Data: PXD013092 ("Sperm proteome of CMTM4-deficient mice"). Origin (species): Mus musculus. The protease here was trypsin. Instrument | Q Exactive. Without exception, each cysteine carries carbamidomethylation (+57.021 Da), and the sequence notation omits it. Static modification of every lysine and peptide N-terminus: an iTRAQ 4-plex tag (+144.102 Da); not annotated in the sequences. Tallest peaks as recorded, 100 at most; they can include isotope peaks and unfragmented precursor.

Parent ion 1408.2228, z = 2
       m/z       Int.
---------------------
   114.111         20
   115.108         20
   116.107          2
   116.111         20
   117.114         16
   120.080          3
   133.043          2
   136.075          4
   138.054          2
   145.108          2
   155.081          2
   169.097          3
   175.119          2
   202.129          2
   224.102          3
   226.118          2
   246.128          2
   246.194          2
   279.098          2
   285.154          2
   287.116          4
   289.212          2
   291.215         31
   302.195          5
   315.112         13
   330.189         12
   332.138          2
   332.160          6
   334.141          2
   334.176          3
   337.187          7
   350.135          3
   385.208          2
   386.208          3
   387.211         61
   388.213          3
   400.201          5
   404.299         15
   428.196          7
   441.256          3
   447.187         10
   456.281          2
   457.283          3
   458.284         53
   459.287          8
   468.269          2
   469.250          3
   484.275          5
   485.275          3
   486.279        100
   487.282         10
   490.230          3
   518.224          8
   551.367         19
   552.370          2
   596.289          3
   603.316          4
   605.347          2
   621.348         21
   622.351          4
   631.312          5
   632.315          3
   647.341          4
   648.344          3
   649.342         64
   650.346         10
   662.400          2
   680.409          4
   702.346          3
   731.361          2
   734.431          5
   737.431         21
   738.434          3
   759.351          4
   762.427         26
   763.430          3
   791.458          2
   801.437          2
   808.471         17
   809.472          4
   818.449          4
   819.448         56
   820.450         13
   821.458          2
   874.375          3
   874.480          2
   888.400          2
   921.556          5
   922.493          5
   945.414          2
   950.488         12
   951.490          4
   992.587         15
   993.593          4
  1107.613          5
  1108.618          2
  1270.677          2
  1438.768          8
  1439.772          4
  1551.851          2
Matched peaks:
mz,ion
291.215,y1
404.299,y2
551.367,y3
680.409,y4
737.431,y5
808.471,y6
921.556,y7
992.587,y8
1107.613,y9
1270.677,y10
1438.768,y12
1551.851,y13
202.129,b1
330.189,b2
387.211,b3
486.279,b4
649.342,b5
762.427,b6
819.448,b7
950.488,b8
662.400,y4-H2O
468.269,b4-H2O
469.250,b4-NH3
801.437,b7-H2O
302.195,a2
458.284,a4
621.348,a5
734.431,a6
791.458,a7
922.493,a8
155.081,internal PG
169.097,internal PA
279.098,internal YD
285.154,internal QGV
315.112,internal PGC
332.160,internal PAY
334.141,internal GEF
334.176,internal YLG
350.135,internal AYD
428.196,internal PGCL
447.187,internal PAYD
518.224,internal PAYDA
596.289,internal PGCLPA
631.312,internal PAYDAL
120.080,imm(F)
133.043,imm(C(cam))
136.075,imm(Y)
145.108,cleaved tag
114.111,reporter ion
115.108,reporter ion
116.107,reporter ion
116.111,reporter ion
117.114,reporter ion
388.213,b3 isotope
459.287,a4 isotope
487.282,b4 isotope
552.370,y3 isotope
622.351,a5 isotope
632.315,internal PAYDAL isotope
650.346,b5 isotope
738.434,y5 isotope
763.430,b6 isotope
809.472,y6 isotope
820.450,b7 isotope
821.458,b7 2nd isotope
951.490,b8 isotope
993.593,y8 isotope
1108.618,y9 isotope
1439.772,y12 isotope
Peptide: GQGVYLGMPGCLPAYDALAGEFIK
How sure: firm, 99%
Formula: C123[13C]6H199N29[15N]2O35S2; Theoretical neutral mass: 2814.4328 Da; Error: -0.6 ppm; Bonds covered: 20 of 23; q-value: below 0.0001; Source protein: Endoplasmic reticulum resident protein 29 (Erp29, P57759); Order not shown by the fragments: P9-C11, P13-A14